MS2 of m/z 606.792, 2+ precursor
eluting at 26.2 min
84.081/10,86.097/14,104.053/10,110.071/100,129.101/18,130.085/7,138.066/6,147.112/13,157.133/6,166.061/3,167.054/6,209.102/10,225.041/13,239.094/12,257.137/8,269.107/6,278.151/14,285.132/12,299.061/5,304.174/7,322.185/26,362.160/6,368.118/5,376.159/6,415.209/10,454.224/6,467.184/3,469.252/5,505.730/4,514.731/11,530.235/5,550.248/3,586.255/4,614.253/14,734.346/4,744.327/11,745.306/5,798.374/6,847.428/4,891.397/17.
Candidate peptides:
1. LAHFVDDHMK: 0.99
Share of listed intensity explained: 78%
From protein: Cell division protein ZapA (NITMOv2_4172, A0A0K2GIV8)
Protein positions: 28-37
Peak labels:
  110.071 imm. H
  322.185 b3
  129.101 y1-H2O
  891.397 y7
  86.097 imm. L/I
  278.151 y2
  147.112 y1
  285.132 int. HF
  514.731 y8^2
  744.327 y6
  104.053 imm. M
  415.209 y3
  209.102 int. AH
  84.081 imm. K-NH3
  257.137 int. HF-CO
  130.085 y1-NH3
  304.174 b3-H2O
  798.374 b7
  157.133 a2
  269.107 int. HM
  530.235 y4
  469.252 b4
  368.118 int. DDH
  505.730 y8-H2O^2
  467.184 int. VDDH
  550.248 y9^2

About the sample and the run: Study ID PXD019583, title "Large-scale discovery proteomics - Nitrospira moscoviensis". Species of origin: Nitrospira moscoviensis. The sample: run type: fraction series; strain: M-1; genome: NZ_CP011801.1; material: cells; medium: NOB mineral salts medium with nitrite; setting: membrane bioreactor, steady state; extract: soluble protein fraction, high pH reversed-phase fractionated; fraction: high pH fraction 4. The proteins underwent trypsin digestion. Which instrument? Q Exactive.